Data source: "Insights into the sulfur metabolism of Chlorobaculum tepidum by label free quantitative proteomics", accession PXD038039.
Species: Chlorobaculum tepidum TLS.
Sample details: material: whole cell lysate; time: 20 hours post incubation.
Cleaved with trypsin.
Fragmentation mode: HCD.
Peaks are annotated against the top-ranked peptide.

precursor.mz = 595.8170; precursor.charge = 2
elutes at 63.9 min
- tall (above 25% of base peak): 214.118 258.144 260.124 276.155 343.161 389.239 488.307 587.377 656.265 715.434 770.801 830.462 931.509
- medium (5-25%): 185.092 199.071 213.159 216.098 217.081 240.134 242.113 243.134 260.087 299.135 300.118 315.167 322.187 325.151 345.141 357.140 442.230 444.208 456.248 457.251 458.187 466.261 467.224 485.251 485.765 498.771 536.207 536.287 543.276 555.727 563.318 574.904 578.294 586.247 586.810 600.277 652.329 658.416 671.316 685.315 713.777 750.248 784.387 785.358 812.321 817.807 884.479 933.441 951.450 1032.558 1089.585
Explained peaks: y8 = 830.462, y9 = 931.509, y7 = 715.434, y3 = 389.239, y4 = 488.307, y2 = 276.155, b4-H2O = 343.161, y5 = 587.377, y2-H2O = 258.144, b3 = 260.124, b3-H2O = 242.113, y10 = 1032.558, y11-H2O^2 = 536.287, y11 = 1089.585, b8-H2O = 685.315, internal TD = 217.081, b5-H2O = 458.187, internal TDGA = 345.141, y6 = 658.416, y9-H2O^2 = 457.251, b7-H2O = 586.247, internal TD-H2O = 199.071, internal VL = 213.159, y9^2 = 466.261, p-H2O^2 = 586.810, b9-H2O = 784.387, internal LE = 243.134
Suggested sequence: TGTTDGAVVLEK (prob. 0.99)
Mods: none
Chemical formula: C50H87N13O20
Calculated monoisotopic mass: 1189.6190 Da
Mass error: +0.3 ppm
Bonds covered: 10 of 11
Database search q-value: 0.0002
Protein's organism: Chlorobaculum tepidum
Observed mass: 1189.619 Da
Termini: one end was not made by the enzyme